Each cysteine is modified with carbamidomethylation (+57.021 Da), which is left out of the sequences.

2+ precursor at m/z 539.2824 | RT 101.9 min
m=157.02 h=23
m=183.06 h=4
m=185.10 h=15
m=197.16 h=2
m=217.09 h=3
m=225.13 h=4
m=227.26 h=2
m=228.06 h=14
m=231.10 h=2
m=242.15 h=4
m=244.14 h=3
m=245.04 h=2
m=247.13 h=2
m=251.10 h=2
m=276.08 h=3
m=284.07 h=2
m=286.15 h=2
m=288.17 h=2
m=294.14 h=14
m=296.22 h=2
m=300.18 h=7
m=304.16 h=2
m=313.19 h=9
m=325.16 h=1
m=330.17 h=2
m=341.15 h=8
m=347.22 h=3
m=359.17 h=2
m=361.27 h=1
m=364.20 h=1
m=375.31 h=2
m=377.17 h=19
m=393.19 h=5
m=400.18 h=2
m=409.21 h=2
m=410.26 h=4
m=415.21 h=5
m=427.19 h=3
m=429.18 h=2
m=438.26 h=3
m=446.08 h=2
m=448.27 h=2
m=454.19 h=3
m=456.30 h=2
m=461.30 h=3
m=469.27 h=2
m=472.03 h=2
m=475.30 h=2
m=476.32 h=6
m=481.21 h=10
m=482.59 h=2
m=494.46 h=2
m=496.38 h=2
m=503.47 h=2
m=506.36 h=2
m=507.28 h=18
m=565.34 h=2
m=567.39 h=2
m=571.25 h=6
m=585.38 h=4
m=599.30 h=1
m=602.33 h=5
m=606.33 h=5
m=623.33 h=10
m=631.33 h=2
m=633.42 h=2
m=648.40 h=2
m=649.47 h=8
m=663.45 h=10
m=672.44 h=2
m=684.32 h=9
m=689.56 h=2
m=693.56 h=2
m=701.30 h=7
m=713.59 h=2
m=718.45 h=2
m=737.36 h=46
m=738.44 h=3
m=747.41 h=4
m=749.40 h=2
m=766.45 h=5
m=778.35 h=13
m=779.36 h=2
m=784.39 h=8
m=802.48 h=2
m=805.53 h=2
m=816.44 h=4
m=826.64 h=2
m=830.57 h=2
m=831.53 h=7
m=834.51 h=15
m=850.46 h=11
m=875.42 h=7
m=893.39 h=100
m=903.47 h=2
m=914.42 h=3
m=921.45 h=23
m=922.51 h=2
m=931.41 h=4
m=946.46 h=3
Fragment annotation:
ion	m/z
a2	157.02
b2	185.10
y2	294.14
b3	300.18
y3-H2O	375.31
y3	393.19
b4	415.21
b5-H2O	454.19
y4	507.28
b6	571.25
y5	606.33
y6	663.45
b8-H2O	766.45
y7	778.35
y7 M+1	779.36
b8	784.39
y8-H2O	875.42
y8	893.39
a9	903.47
b9-NH3	914.42
b9	931.41
Proposed peptide: AIDDGVNVFK 90%
Mods: none; Theoretical neutral mass: 1076.5502 Da; Mass error: +0.0 ppm; Explained intensity: 42%; Backbone bonds with an ion: 8 of 9; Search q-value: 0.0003; Neutral mass: 1076.550 Da

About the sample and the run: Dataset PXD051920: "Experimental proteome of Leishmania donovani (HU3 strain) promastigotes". The sample was sourced from Leishmania donovani. Conditions of this sample: strain: HU3; material: promastigote cells; time: mid-logarithmic growth phase; medium: RPMI with 10% fetal bovine serum and hemin. Proteolysis: trypsin. MS/MS acquired on LTQ Orbitrap Velos. Low-resolution MS/MS; allow 0.5 m/z on fragment masses.